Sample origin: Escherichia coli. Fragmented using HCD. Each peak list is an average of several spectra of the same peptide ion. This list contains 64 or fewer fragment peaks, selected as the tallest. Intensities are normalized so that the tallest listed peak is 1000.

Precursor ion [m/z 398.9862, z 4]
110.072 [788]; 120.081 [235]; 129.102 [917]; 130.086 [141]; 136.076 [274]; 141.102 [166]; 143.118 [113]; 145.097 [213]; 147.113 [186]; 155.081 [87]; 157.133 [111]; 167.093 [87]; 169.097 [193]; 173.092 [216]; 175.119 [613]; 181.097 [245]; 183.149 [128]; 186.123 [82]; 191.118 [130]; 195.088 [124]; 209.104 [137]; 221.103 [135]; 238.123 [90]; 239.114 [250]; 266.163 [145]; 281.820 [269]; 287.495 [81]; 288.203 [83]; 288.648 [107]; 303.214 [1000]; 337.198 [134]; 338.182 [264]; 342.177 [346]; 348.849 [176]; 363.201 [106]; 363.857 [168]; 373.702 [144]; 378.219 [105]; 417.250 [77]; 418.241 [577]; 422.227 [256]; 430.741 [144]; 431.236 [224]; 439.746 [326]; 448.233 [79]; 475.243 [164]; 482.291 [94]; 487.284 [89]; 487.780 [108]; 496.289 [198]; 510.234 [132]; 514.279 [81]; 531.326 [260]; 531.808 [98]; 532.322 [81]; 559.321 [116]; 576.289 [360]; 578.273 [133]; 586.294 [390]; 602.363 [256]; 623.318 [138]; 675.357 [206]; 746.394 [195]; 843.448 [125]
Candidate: KAHKPGSATIALN[Deamidated]KR
Estimated confidence: confident, 99%
Runners-up: none in contention
Modified residues: deamidation on N13
Calculated monoisotopic mass: 1591.9158 Da
Explained intensity: 37%
Backbone bonds with an ion: 7 of 14
Protein match: SsrA-binding protein (smpB, P0A832)
Order not fixed by the main ion series: K1-H3, K4-T9
Fragment assignments:
303.214,y2
110.072,imm. H
175.119,y1
418.241,y3
439.746,b9²⁺
531.326,y4
602.363,y5
431.236,b9-NH3²⁺
496.289,b10²⁺
266.163,y4²⁺
430.741,b9-H2O²⁺
337.198,b3
487.780,b10-H2O²⁺ 13C
531.808,b11²⁺
487.284,b10-H2O²⁺
532.322,y4 13C